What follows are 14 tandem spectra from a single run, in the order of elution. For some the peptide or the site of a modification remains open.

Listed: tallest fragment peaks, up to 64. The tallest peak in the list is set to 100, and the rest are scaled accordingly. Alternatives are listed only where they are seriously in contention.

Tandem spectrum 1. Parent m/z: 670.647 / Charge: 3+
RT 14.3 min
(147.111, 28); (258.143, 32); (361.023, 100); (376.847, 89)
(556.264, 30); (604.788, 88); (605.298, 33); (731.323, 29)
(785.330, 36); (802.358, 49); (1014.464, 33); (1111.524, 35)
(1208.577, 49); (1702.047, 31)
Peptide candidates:
  KEENTEAPPHELTEEEK (0.90)
Molecular formula: C84H132N22O35
Calculated mass: 2008.9225 Da
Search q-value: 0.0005
Precursor neutral mass: 2008.919 Da
Fragment matches:
y1 147.111
b2 258.143
y9^2 556.264
y10^2 604.788
b6 731.323
b7-17 785.330
b7 802.358
y8 1014.464
y9 1111.524
y10 1208.577

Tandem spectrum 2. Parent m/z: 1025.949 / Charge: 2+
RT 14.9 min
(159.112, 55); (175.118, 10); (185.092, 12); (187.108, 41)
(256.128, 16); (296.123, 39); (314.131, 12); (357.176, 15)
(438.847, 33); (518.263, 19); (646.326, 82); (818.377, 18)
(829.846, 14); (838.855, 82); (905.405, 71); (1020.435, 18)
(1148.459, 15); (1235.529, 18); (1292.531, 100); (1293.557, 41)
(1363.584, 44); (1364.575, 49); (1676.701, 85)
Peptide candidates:
  SVSTPSEAGSQDSGDGAGGASAR (0.99)
Molecular formula: C78H127N27O38
Calculated mass: 2049.8835 Da
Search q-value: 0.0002
Precursor neutral mass: 2049.883 Da
Fragment matches:
a2 159.112
y1 175.118
internal PS 185.092
b2 187.108
b3-18 256.128
internal PSE-18 296.123
internal PSE 314.131
b4-18 357.176
y6 518.263
y8 646.326
y10 818.377
y19-18^2 829.846
y19^2 838.855
y11 905.405
y12 1020.435
y14 1235.529
y15 1292.531
y16 1363.584
y19 1676.701

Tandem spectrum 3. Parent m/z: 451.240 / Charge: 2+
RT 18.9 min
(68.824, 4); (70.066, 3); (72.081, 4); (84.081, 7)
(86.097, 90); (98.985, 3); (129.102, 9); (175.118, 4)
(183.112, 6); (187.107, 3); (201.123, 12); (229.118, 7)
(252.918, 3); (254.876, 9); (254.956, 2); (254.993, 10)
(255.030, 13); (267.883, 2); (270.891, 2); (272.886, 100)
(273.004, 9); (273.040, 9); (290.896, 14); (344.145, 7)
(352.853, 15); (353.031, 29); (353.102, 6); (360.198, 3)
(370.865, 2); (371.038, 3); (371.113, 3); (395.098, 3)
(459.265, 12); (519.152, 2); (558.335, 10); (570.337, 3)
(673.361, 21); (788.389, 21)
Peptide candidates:
  IDDVVNAR (0.99)
Molecular formula: C37H64N12O14
Calculated mass: 900.4665 Da
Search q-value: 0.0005
Protein: T-complex protein 1 subunit delta (cct4.L, Q6GN66)
Organism: Xenopus laevis
Precursor neutral mass: 900.465 Da
Fragment matches:
imm(V) 72.081
imm(L/I) 86.097
y1 175.118
a2 201.123
b2 229.118
b3 344.145
y3 360.198
y4 459.265
y5 558.335
y6 673.361
y7 788.389

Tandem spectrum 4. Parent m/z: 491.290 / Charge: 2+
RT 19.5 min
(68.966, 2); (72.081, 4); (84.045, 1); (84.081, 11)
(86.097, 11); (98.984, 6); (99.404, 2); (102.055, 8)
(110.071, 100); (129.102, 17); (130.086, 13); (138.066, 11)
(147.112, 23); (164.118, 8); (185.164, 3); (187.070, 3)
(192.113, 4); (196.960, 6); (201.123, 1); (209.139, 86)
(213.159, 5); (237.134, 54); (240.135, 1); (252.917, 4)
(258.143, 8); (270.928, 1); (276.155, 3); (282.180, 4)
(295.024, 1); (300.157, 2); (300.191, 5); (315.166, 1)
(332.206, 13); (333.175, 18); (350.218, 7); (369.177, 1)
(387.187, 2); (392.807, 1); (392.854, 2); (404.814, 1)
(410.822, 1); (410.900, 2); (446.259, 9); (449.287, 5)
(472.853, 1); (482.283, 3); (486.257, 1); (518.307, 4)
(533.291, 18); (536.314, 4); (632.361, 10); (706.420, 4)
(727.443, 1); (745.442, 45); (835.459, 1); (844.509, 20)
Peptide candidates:
  HVLVSLGEK (0.99)
Molecular formula: C44H76N12O13
Calculated mass: 980.5655 Da
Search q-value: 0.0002
Precursor neutral mass: 980.565 Da
Fragment matches:
imm(V) 72.081
imm(E-18) 84.045
imm(K-17) 84.081
imm(L/I) 86.097
imm(E) 102.055
imm(H) 110.071
y1-18 129.102
y1-17 130.086
y1 147.112
internal VL-28 185.164
internal GE 187.070
internal SL 201.123
a2 209.139
internal VL 213.159
b2 237.134
y2-18 258.143
y2 276.155
internal LVS-18 282.180
internal LGE 300.157
internal LVS 300.191
y3-18 315.166
b3-18 332.206
y3 333.175
b3 350.218
internal SLGE 387.187
y4 446.259
b4 449.287
prec-18^2 482.283
b5-18 518.307
y5 533.291
b5 536.314
y6 632.361
b7 706.420
y7 745.442
b8 835.459
y8 844.509

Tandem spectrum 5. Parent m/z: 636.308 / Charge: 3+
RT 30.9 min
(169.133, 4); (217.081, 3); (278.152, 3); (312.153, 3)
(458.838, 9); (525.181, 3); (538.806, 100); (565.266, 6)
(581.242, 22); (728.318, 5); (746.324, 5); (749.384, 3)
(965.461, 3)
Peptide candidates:
  QKSEDSAPVDTLAASEMK (0.90)
Molecular formula: C78H131N21O32S
Calculated mass: 1905.8990 Da
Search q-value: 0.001
Precursor neutral mass: 1905.902 Da
Fragment matches:
y2 278.152
y5 565.266
b7-18 728.318
b7 746.324
y7 749.384
y9 965.461

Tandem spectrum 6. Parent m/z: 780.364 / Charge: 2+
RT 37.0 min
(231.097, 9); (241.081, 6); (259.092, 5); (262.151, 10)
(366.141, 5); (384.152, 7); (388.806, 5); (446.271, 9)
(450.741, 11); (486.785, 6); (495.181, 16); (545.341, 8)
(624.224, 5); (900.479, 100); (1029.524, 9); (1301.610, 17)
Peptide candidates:
  EEGGGTEPEEVAISR (0.90)
Molecular formula: C63H102N18O28
Calculated mass: 1558.7111 Da
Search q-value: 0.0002
Precursor neutral mass: 1558.713 Da
Fragment matches:
a2 231.097
b2-18 241.081
b2 259.092
y2 262.151
y4 446.271
y8^2 450.741
y5 545.341
y8 900.479
y9 1029.524

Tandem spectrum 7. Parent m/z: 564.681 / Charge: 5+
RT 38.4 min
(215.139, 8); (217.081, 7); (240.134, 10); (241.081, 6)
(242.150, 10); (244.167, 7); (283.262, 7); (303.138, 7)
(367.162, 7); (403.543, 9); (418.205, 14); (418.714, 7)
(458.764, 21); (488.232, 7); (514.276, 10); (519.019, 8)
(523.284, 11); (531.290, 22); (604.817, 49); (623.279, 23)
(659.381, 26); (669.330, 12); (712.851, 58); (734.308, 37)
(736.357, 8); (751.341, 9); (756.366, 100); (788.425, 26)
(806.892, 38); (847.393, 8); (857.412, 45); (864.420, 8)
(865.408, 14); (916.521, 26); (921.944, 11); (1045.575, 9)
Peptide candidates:
  IQEIHDQLETTSSEYEKEKLNER (0.99)
Molecular formula: C119H191N33O46
Calculated mass: 2818.3621 Da
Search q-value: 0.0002
Precursor neutral mass: 2818.369 Da
Fragment matches:
internal SE 217.081
b2 242.150
y9^3 403.543
y3 418.205
y7^2 458.764
y8-18^2 514.276
y8^2 523.284
y4 531.290
y9^2 604.817
y5 659.381
y10^2 669.330
y11^2 712.851
b6 736.357
y12^2 756.366
y6 788.425
y13^2 806.892
b7-17 847.393
y14^2 857.412
b7 864.420
y7 916.521
y15^2 921.944
y8 1045.575

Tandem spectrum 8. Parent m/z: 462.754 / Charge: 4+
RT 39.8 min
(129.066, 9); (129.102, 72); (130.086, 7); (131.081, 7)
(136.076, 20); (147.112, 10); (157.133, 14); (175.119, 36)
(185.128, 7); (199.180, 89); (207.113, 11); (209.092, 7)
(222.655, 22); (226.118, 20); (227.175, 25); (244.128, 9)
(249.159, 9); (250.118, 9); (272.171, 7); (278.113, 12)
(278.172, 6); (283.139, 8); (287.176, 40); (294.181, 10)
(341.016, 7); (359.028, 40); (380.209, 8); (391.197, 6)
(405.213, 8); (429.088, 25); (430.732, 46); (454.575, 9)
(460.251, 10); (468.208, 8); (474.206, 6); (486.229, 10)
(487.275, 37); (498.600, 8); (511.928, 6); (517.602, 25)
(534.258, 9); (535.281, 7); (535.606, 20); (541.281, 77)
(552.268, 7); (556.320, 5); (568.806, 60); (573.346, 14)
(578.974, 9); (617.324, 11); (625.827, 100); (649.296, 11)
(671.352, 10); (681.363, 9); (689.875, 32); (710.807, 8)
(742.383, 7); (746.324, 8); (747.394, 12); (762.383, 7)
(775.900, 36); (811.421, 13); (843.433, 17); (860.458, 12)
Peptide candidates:
  ILAGDKNYITADELRR (0.99)
Molecular formula: C80H134N24O26
Calculated mass: 1846.9901 Da
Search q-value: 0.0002
Precursor neutral mass: 1846.987 Da
Fragment matches:
internal AG 129.066
imm(Y) 136.076
internal LA-28 157.133
y1 175.119
internal LA 185.128
a2 199.180
y3^2 222.655
b2 227.175
internal DK 244.128
internal NY-28 250.118
internal NY 278.113
y4-18^2 278.172
y4^2 287.176
y6^2 380.209
internal NYI 391.197
y7^2 430.732
y11^3 460.251
y8^2 487.275
y12^3 498.600
y13^3 517.602
y14^3 541.281
y4-17 556.320
y9^2 568.806
y4 573.346
y15^3 578.974
y10^2 625.827
y5-17 671.352
y11-17^2 681.363
y11^2 689.875
y6-17 742.383
y12^2 747.394
y13^2 775.900
y14^2 811.421
y7-17 843.433
y7 860.458

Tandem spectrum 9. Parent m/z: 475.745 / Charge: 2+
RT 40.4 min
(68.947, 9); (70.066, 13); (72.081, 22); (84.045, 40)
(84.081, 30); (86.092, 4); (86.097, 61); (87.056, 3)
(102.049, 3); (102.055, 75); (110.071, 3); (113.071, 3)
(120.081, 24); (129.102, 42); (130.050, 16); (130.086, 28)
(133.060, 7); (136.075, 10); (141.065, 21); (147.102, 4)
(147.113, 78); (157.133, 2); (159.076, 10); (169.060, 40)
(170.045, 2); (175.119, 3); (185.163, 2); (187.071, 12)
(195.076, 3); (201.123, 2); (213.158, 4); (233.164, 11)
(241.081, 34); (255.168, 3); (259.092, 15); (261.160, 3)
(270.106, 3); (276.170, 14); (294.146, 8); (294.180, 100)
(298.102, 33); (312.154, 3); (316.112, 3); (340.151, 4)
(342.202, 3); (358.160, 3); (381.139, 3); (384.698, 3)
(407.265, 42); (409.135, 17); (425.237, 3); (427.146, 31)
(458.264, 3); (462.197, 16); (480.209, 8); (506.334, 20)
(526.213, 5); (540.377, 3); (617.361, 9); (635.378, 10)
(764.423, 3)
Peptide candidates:
  EGEEVIFK (0.50)
  EGEEVLFK (0.50)
Precursor neutral mass: 949.475 Da
Fragment matches (best match):
imm(V) 72.081
imm(E-18) 84.045
imm(K-17) 84.081
imm(L/I) 86.097
a1 102.055
imm(F) 120.081
y1-18 129.102
y1-17 130.086
y1 147.113
a2 159.076
b2-18 169.060
internal VI-28 185.163
b2 187.071
internal VI 213.158
internal IF-28 233.164
internal EE-18 241.081
internal EE 259.092
internal IF 261.160
y2-18 276.170
y2 294.180
b3-18 298.102
b3 316.112
internal EEV-18 340.151
internal EVI 342.202
internal EEV 358.160
y3 407.265
b4-18 427.146
y4 506.334
b5-18 526.213
y5-18 617.361
y5 635.378
y6 764.423

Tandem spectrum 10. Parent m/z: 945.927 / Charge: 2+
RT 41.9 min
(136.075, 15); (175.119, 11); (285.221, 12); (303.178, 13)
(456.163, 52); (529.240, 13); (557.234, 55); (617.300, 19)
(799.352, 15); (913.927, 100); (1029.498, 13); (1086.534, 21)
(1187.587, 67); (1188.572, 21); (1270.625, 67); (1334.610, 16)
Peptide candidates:
  [+42.0106]-VDYHM[+15.9949]TGGGGQLGQEQR (0.90)
Molecular formula: C77H119N25O29S
Calculated mass: 1889.8326 Da
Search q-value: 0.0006
Precursor neutral mass: 1889.839 Da
Fragment matches:
imm(Y) 136.075
y1 175.119
y2 303.178
a4 529.240
b4 557.234
y5 617.300
prec-64^2 913.927
y10 1029.498
y11 1086.534
y12 1187.587
y13 1334.610

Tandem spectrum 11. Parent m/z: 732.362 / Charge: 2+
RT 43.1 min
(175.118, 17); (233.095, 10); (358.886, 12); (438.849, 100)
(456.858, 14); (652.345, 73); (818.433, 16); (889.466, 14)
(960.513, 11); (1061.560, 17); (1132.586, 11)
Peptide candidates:
  EMAATAAAVETAATR (0.90)
Molecular formula: C59H102N18O23S
Calculated mass: 1462.7086 Da
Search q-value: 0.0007
Precursor neutral mass: 1462.709 Da
Fragment matches:
y1 175.118
a2 233.095
y8 818.433
y9 889.466
y10 960.513
y11 1061.560
y12 1132.586

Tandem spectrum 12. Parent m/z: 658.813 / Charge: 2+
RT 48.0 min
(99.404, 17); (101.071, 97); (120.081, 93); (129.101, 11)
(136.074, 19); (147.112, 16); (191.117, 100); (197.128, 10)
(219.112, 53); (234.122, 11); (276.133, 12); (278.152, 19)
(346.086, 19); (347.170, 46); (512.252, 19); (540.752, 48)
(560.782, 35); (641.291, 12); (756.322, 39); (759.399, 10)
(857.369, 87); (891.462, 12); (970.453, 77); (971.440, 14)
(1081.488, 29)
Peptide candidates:
  AFQITDESFMK (0.99)
Molecular formula: C59H89N13O19S
Calculated mass: 1315.6118 Da
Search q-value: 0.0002
Protein: Protein phosphatase 1E (ppm1e.S, A0A1L8H8C2)
Organism: Xenopus laevis
Precursor neutral mass: 1315.611 Da
Fragment matches:
imm(Q) 101.071
imm(F) 120.081
y1-18 129.101
y1 147.112
a2 191.117
b2 219.112
internal FQ 276.133
y2 278.152
b3 347.170
y4 512.252
y9-18^2 540.752
y5 641.291
y6 756.322
y7 857.369
y8 970.453
y9-17 1081.488

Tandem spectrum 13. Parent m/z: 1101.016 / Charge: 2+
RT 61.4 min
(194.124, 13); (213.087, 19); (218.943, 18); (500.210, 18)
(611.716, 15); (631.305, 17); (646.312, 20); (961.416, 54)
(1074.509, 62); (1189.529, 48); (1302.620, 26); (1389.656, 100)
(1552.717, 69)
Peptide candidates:
  ETFTGLYSLDIGEEGDEAVR (0.90)
Molecular formula: C95H145N23O37
Calculated mass: 2200.0172 Da
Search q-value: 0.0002
Precursor neutral mass: 2200.017 Da
Fragment matches:
b2-18 213.087
b6-18 631.305
y6 646.312
y9 961.416
y10 1074.509
y11 1189.529
y12 1302.620
y13 1389.656
y14 1552.717

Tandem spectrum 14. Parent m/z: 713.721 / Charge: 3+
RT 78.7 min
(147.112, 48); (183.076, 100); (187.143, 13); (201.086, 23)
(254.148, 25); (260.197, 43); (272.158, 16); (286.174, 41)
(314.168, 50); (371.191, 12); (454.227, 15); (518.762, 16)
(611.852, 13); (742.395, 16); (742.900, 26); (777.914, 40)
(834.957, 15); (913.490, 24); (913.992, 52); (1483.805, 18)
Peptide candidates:
  [+42.0106]-SALGTLAFDDYGRPFIIIK (0.90)
Molecular formula: C101H155N23O28
Calculated mass: 2138.1412 Da
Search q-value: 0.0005
Protein: T-complex protein 1 subunit epsilon (cct5.S, Q7ZTM0)
Organism: Xenopus laevis
Precursor neutral mass: 2138.141 Da
Fragment matches:
y1 147.112
b2-18 183.076
y3^2 187.143
b2 201.086
internal LGT-18 254.148
y2 260.197
internal LGT 272.158
a3 286.174
b3 314.168
b4 371.191
b5-18 454.227
y12^2 742.395
y12^2 M+1 742.900
y13^2 777.914
y16^2 913.490
y16^2 M+1 913.992

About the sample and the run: The sample was obtained from Xenopus laevis. The study asks which phosphatase dephosphorylates Arpp19 at serine 109 to release Xenopus oocytes from prophase arrest in response to progesterone, and identifies PP2A-B55δ. Proteomic analysis by LC-MS/MS was used in support of this work. Digestion: trypsin. Spectrometer: Q Exactive Plus.